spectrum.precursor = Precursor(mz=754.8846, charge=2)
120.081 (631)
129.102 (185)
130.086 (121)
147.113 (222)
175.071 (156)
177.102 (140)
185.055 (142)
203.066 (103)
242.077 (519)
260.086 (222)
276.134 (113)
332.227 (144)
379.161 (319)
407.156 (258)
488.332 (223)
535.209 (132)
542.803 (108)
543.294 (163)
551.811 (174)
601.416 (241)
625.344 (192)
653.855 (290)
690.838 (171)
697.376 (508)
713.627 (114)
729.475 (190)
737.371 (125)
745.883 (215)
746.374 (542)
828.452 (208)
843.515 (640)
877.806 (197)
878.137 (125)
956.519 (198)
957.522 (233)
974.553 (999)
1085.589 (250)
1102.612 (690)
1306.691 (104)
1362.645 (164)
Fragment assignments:
147.113,y1
332.227,y3
488.332,y4
601.416,y5
729.475,y6
843.515,y7
974.553,y8
1102.612,y9
551.811,y9++
625.344,y10++
1306.691,y11
653.855,y11++
697.376,y12++
203.066,b2
260.086,b3
407.156,b4
535.209,b5
1362.645,b12
129.102,y1-H2O
130.086,y1-NH3
957.522,y8-NH3
1085.589,y9-NH3
543.294,y9-NH3++
185.055,b2-H2O
242.077,b3-H2O
175.071,a2
379.161,a4
745.883,prec-H2O++
746.374,prec-NH3++
276.134,internal FQ
120.081,F immonium
Best hit: DSGFQMNQLRGKK (confidence 99%)
Modifications: none | Precursor error: -1.3 ppm | Protein: Serotransferrin (TF, P02787) | Protein positions: 123-135 | Residues whose order the peaks leave open: G11-K12

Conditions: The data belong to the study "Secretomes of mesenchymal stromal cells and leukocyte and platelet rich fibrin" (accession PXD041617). Material from Homo sapiens was analysed. Sample conditions: material: L-PRF conditioned medium; extract: conditioned medium, 3 kDa ultrafiltration. Proteins were digested with trypsin. Acquisition details: instrument LTQ Orbitrap Elite, fragmentation HCD.